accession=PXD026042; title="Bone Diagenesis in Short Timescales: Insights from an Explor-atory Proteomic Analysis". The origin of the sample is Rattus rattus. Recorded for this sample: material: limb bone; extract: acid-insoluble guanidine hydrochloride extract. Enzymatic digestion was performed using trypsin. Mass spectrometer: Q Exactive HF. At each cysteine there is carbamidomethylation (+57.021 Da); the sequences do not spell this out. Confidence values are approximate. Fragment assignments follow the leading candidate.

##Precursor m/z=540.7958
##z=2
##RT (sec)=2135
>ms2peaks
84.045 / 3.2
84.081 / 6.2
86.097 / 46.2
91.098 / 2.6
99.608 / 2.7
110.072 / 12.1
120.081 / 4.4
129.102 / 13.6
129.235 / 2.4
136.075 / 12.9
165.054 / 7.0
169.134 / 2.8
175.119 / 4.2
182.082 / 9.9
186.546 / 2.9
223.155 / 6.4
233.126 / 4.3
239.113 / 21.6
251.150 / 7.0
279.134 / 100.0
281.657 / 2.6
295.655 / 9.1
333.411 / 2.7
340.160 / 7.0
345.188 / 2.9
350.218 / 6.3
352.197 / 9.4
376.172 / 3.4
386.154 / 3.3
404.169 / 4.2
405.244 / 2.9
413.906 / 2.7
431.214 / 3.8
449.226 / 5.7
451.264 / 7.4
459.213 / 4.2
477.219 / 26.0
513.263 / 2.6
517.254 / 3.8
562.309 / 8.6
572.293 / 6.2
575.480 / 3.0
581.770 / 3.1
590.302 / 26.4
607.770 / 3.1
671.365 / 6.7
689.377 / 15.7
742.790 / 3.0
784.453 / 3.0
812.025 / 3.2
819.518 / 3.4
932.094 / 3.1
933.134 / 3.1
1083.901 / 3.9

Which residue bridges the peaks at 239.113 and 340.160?
Gap of 101.047 observed, consistent with residue mass 101.048 for threonine (T).

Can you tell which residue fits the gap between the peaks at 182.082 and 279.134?
Delta = 97.052; match: proline (P) (residue mass 97.053).

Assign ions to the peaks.
Imm-L/I = 86.10; Imm-H = 110.07; Imm-Y = 136.08; y1+ = 182.08; HI-CO internal = 223.16; b2+ = 239.11; HI internal = 251.15; y2+ = 279.13; b5++ = 295.66; b3+ = 340.16; b6++ = 345.19; HIV internal = 350.22; THI internal = 352.20; HTH internal = 376.17; a4+ = 449.23; THIV internal = 451.26; b4-H2O+ = 459.21; b4+ = 477.22; a5+ = 562.31; b5-H2O+ = 572.29; b5+ = 590.30; b6-H2O+ = 671.37; b6+ = 689.38

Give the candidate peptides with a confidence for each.
THTHIVIPY
Certainty: 99%
Also possible: none in contention